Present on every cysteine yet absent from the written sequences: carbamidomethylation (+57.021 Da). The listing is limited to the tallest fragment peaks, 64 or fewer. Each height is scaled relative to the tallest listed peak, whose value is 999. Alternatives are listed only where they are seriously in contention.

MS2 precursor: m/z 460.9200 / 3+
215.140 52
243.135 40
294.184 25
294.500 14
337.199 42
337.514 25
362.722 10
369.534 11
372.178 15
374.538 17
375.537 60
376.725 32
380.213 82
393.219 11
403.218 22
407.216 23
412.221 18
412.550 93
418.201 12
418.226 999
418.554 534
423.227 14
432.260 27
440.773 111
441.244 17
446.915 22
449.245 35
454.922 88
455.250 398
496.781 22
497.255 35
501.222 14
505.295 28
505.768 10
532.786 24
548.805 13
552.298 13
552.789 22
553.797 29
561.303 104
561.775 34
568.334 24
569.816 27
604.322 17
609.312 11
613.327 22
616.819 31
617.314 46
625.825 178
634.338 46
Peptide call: LEEERRHRQK - high, 99%
Formula: C56H97N23O18
Theoretical neutral mass: 1379.7382 Da
Precursor error: -0.0 ppm
Share of listed intensity explained: 38%
Cleavages seen: 7 of 9
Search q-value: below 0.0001
From protein: AP-3 complex subunit delta-1 (AP3D1, O14617)
Species: Homo sapiens
Observed mass: 1379.738 Da
Annotation: y4+ = 568.334 | y5++ = 362.722 | y6++ = 440.773 | y7++ = 505.295 | y7+++ = 337.199 | y8++ = 569.816 | y8+++ = 380.213 | y9++ = 634.338 | y9+++ = 423.227 | b2+ = 243.135 | b3+ = 372.178 | b4+ = 501.222 | b6++ = 407.216 | b8++ = 553.797 | y6-NH3++ = 432.260 | y7-NH3++ = 496.781 | y8-NH3++ = 561.303 | y9-NH3++ = 625.825 | b9-NH3++ = 609.312 | a2+ = 215.140 | prec-H2O+++ = 454.922 | prec-NH3+++ = 455.250

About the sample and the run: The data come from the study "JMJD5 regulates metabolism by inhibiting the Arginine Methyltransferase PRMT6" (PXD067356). The study's record names Homo sapiens and Mus musculus. Recorded for this sample: genotype: JMJD5 catalytically dead mutant. The digestion used trypsin. Instrument: Orbitrap Fusion Lumos, HCD.